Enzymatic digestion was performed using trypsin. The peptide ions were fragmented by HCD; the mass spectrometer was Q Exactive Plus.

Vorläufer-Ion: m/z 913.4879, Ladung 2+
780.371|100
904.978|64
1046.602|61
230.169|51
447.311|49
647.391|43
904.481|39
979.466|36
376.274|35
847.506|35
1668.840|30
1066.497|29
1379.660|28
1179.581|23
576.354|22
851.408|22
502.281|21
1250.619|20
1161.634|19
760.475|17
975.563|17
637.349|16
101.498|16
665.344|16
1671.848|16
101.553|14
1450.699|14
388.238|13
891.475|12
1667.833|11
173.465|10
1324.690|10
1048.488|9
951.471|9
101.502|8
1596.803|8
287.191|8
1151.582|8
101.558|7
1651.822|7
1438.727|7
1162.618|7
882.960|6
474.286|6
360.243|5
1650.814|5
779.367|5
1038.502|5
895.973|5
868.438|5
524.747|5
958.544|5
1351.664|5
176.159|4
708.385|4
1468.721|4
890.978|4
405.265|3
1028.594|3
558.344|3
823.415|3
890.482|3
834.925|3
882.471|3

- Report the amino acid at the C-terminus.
  Lysine, symbol K.

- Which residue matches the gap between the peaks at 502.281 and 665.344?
  Here the gap is 163.063, a match for tyrosine (Y) with its residue mass of 163.063.

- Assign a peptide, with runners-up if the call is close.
  1. (+229.16)-GTNYDAQSIAEAK(+229.16) | 99%

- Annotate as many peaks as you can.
  376.27 is y1, 447.31 is y2, 576.35 is y3, 647.39 is y4, 760.48 is y5, 847.51 is y6, 975.56 is y7, 1046.60 is y8, 1161.63 is y9, 1324.69 is y10, 1438.73 is y11, 287.19 is b1, 388.24 is b2, 502.28 is b3, 665.34 is b4, 780.37 is b5, 851.41 is b6, 979.47 is b7, 1066.50 is b8, 1179.58 is b9, 1250.62 is b10, 1379.66 is b11, 1450.70 is b12, 558.34 is y3-H2O, 958.54 is y7-NH3, 1028.59 is y8-H2O, 1048.49 is b8-H2O, 360.24 is a2, 474.29 is a3, 637.35 is a4, 823.42 is a6, 951.47 is a7, 1038.50 is a8, 1151.58 is a9, 1351.66 is a11, 904.48 is prec-H2O++, 904.98 is prec-NH3++, 230.17 is tag ion